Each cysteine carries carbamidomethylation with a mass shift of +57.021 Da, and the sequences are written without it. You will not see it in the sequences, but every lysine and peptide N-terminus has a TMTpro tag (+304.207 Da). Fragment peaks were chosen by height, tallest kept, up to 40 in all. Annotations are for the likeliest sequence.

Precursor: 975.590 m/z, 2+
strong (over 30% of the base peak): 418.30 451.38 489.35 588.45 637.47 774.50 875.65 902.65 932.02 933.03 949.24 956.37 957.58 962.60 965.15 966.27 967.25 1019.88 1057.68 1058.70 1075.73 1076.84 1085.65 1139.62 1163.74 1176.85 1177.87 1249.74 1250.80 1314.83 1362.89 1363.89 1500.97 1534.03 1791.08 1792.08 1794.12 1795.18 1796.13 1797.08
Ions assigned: 451.38 = y(1) +K, 637.47 = y(2) +W, 774.50 = y(3) +H, 1249.74 = y(8), 1362.89 = y(9) +L, 418.30 = b(1) +L, 489.35 = b(2) +A, 588.45 = b(3) +V, 962.60 = b(7), 1176.85 = b(9) +LT, 875.65 = b(6) or y(4), 1075.73 = y(6) or b(8), 1177.87 = b(9) 13C, 1363.89 = y(9) 13C
Rank 1: LAVLSSSLTHWK
Match confidence: 99%
Alternative assignments: nothing close
Theoretical neutral mass: 1949.1595 Da | Taxon: Homo sapiens | Residues whose order the peaks leave open: L8-T9

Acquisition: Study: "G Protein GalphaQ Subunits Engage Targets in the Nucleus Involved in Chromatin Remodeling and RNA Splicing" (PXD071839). Sampled organism(s): Homo sapiens. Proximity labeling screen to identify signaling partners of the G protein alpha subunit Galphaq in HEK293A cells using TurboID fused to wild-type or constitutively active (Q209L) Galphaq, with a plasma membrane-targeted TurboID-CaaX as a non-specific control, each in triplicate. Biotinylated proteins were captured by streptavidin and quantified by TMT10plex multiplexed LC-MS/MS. Conditions of this sample: strain: HEK293A; material: cells; extract: streptavidin pulldown of biotinylated proteins; multiplexed conditions: Galphaq(Q209L)-TurboID, Galphaq(wild type)-TurboID, TurboID-CaaX control. Digestion of the proteins employed trypsin. Fragmentation: CID; instrument: Orbitrap Fusion. Expect fragment mass errors of up to 0.5 m/z.